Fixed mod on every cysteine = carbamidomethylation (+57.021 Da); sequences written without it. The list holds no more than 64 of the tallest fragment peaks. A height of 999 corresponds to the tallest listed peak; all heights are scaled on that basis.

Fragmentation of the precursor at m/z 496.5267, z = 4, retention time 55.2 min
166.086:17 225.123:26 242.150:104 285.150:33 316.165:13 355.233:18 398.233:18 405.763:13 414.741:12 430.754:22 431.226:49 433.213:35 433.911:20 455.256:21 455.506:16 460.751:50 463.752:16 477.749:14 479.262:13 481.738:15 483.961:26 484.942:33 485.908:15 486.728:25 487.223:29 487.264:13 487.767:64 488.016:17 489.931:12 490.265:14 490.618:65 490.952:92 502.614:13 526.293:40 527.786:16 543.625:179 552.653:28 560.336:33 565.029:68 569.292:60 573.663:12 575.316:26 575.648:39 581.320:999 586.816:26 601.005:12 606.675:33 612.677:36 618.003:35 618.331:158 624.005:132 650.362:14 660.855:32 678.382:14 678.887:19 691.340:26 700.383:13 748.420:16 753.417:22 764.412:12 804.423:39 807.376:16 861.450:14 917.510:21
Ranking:
1) IQITQNLATRIRNSHAF | 0.90
Elemental formula: C86H143N29O25; Calculated monoisotopic mass: 1982.0810 Da; Precursor error: -1.7 ppm; Share of listed intensity explained: 50%; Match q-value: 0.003; Protein: Dynamin N-terminal domain-containing protein (CHLRE_12g557250v5, A8JGY8); Residues: 240-256; Protein's organism: Chlamydomonas reinhardtii; Residues whose order the peaks leave open: N6-L7, A8-A16
Fragment matches:
166.086 17 y1
225.123 26 b2-NH3
242.150 104 b2
285.150 33 ?
316.165 13 ?
355.233 18 b3
398.233 18 ?
405.763 13 ?
414.741 12 ?
430.754 22 ?
431.226 49 ?
433.213 35 ?
433.911 20 ?
455.256 21 ?
455.506 16 ?
460.751 50 ?
463.752 16 ?
477.749 14 ?
479.262 13 ?
481.738 15 ?
483.961 26 ?
484.942 33 ?
485.908 15 ?
486.728 25 ?
487.223 29 ?
487.264 13 ?
487.767 64 ?
488.016 17 ?
489.931 12 ?
490.265 14 ?
490.618 65 ?
490.952 92 ?
502.614 13 ?
526.293 40 ?
527.786 16 ?
543.625 179 y14³⁺
552.653 28 ?
560.336 33 ?
565.029 68 ?
569.292 60 ?
573.663 12 ?
575.316 26 ?
575.648 39 ?
581.320 999 y15³⁺
586.816 26 y10²⁺
601.005 12 ?
606.675 33 b16³⁺
612.677 36 ?
618.003 35 ?
618.331 158 ?
624.005 132 y16³⁺
650.362 14 ?
660.855 32 ?
678.382 14 ?
678.887 19 ?
691.340 26 ?
700.383 13 y12²⁺
748.420 16 ?
753.417 22 ?
764.412 12 y13²⁺
804.423 39 ?
807.376 16 ?
861.450 14 ?
917.510 21 ?

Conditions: The biological material was derived from Chlamydomonas reinhardtii. Conditions of this sample: run type: fraction series; strain: UTEX 90; material: whole-cell native extract; treatment: DSSO crosslinking (0.5 mM, 1 hour); extract: size exclusion chromatography fraction of native extract; fraction: SEC fraction 6. The protease here was chymotrypsin. The fragmentation method was CID, and the measurements were made on Orbitrap Fusion Lumos.